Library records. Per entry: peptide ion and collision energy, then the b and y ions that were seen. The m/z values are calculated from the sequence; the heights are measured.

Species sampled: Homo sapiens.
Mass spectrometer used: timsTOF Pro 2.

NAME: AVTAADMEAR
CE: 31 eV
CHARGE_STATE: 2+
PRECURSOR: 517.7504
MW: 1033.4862
246.156; 4177 (y2)
272.160; 2954 (b3)
506.239; 3713 (y4)
621.266; 3796 (y5)
692.303; 9155 (y6)
763.340; 10000 (y7)
860.382; 1688 (b9)
864.388; 5908 (y8)
963.456; 1898 (y9)
END

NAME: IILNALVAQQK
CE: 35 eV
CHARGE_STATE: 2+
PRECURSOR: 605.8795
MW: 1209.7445
474.267; 6533 (y4)
686.420; 10000 (y6)
757.457; 8911 (y7)
871.500; 9111 (y8)
984.584; 7524 (y9)
1097.668; 6235 (y10)
END

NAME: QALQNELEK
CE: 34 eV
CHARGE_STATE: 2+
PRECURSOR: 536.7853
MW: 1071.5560
200.103; 4939 (b2)
276.155; 5249 (y2)
313.187; 4443 (b3)
389.239; 4939 (y3)
518.282; 3643 (y4)
632.325; 10000 (y5)
684.331; 4568 (b6)
760.384; 3643 (y6)
797.415; 1235 (b7)
873.468; 8521 (y7)
926.458; 6172 (b8)
944.505; 5371 (y8)
END

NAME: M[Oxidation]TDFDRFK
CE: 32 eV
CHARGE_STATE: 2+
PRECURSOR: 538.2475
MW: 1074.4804
249.090; 2288 (b2)
364.117; 3921 (b3)
450.282; 4968 (y3)
511.186; 5229 (b4)
565.309; 3726 (y4)
626.213; 2615 (b5)
712.378; 6079 (y5)
827.405; 10000 (y6)
928.452; 6274 (y7)
929.382; 3464 (b7)
END

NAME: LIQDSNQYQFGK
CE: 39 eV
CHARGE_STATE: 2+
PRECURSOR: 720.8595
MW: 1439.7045
351.203; 3171 (y3)
642.325; 3611 (y5)
770.383; 5122 (y6)
799.394; 10000 (b7)
884.426; 975 (y7)
971.458; 439 (y8)
1086.485; 3755 (y9)
1214.544; 1805 (y10)
END

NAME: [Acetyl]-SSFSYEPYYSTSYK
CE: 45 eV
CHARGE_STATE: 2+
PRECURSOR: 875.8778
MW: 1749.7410
310.176; 10000 (y2)
364.150; 3501 (b3)
397.208; 3713 (y3)
451.182; 3857 (b4)
585.288; 4929 (y5)
614.246; 3286 (b5)
748.351; 8428 (y6)
911.415; 4500 (y7)
1008.467; 7358 (y8)
1137.510; 4214 (y9)
1300.573; 3999 (y10)
1387.605; 5073 (y11)
END

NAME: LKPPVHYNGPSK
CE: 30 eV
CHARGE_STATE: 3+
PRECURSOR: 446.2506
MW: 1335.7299
234.145; 7554 (y2)
388.219; 5640 (y4)
401.696; 10000 (y7^2)
499.756; 9893 (y9^2)
502.262; 6489 (y5)
548.283; 6704 (y10^2)
612.330; 5957 (y11^2)
665.325; 7764 (y6)
672.419; 958 (b6)
802.384; 7554 (y7)
901.453; 4148 (y8)
998.505; 5747 (y9)
END

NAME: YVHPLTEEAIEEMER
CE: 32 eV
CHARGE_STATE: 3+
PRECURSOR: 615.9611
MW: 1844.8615
400.198; 2993 (b3)
420.716; 3892 (b7^2)
435.202; 4731 (y3)
520.756; 4431 (b9^2)
564.245; 3054 (y4)
610.335; 2935 (b5)
675.316; 6826 (y11^2)
693.287; 7666 (y5)
711.382; 2874 (b6)
806.371; 4910 (y6)
840.425; 3533 (b7)
877.408; 4072 (y7)
969.468; 10000 (b8)
1006.451; 5630 (y8)
1040.505; 4670 (b9)
1153.589; 2815 (b10)
END

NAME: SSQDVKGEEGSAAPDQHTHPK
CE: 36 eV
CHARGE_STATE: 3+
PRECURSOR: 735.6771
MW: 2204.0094
374.198; 10000 (y6^2)
381.224; 4895 (y3)
780.856; 7812 (y15^2)
951.951; 8228 (y18^2)
959.469; 5000 (y8)
960.427; 2084 (b9)
1015.980; 3855 (y19^2)
1030.506; 6875 (y9)
1246.555; 4167 (b13)
END

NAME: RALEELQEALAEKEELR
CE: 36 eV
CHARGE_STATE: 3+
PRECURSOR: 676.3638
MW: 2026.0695
288.203; 489 (y2)
356.703; 3999 (b6^2)
402.217; 3245 (y6^2)
420.732; 4133 (b7^2)
485.254; 7021 (b8^2)
494.277; 3423 (y8^2)
520.772; 5645 (b9^2)
529.796; 5332 (y9^2)
546.288; 5376 (y4)
594.317; 3511 (y10^2)
599.315; 2444 (b5)
612.833; 2489 (b11^2)
658.346; 3645 (y11^2)
674.383; 3201 (y5)
677.354; 3955 (b12^2)
712.399; 10000 (b6)
714.888; 3157 (y12^2)
779.410; 4089 (y13^2)
803.426; 5601 (y6)
805.923; 2400 (b14^2)
840.457; 3601 (b7)
870.444; 4268 (b15^2)
874.463; 8623 (y7)
969.500; 1777 (b8)
987.547; 4089 (y8)
1040.537; 2756 (b9)
1058.584; 4578 (y9)
1153.621; 1644 (b10)
1187.627; 3157 (y10)
1224.658; 1733 (b11)
1315.685; 1022 (y11)
END

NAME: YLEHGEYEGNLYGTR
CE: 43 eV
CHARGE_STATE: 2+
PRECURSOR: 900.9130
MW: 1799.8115
333.188; 10000 (y3)
406.197; 4419 (b3)
543.256; 6279 (b4)
609.336; 7285 (y5)
723.378; 5425 (y6)
729.320; 4263 (b6)
780.400; 4883 (y7)
892.384; 4651 (b7)
909.442; 4497 (y8)
1021.426; 5737 (b8)
1072.506; 6587 (y9)
1078.448; 1473 (b9)
1192.491; 4419 (b10)
1201.548; 4807 (y10)
1258.570; 2015 (y11)
1395.629; 5581 (y12)
1468.638; 4883 (b12)
1524.671; 2712 (y13)
END

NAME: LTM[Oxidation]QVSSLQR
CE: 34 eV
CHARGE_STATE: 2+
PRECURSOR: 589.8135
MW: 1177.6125
303.178; 5244 (y2)
416.262; 3738 (y3)
490.233; 5532 (b4)
503.294; 3252 (y4)
589.301; 2766 (b5)
590.326; 10000 (y5)
689.394; 3979 (y6)
817.453; 5874 (y7)
964.488; 3933 (y8)
1004.508; 1068 (b9)
1065.536; 5972 (y9)
END

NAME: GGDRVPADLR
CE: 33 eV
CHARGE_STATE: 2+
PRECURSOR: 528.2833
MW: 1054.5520
230.077; 358 (b3)
288.203; 6016 (y2)
386.178; 1016 (b4)
403.230; 466 (y3)
474.267; 496 (y4)
485.247; 1230 (b5)
571.320; 2108 (y5)
582.299; 436 (b6)
653.337; 627 (b7)
670.388; 54 (y6)
768.363; 10000 (b8)
881.448; 842 (b9)
941.516; 287 (y8)
END

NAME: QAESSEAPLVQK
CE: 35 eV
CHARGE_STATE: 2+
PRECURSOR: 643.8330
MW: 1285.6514
275.171; 4507 (y2)
329.146; 2394 (b3)
487.324; 4014 (y4)
584.377; 8237 (y5)
655.414; 634 (y6)
703.289; 4084 (b7)
784.456; 5283 (y7)
871.488; 10000 (y8)
958.520; 8945 (y9)
1087.563; 5703 (y10)
1158.600; 2676 (y11)
END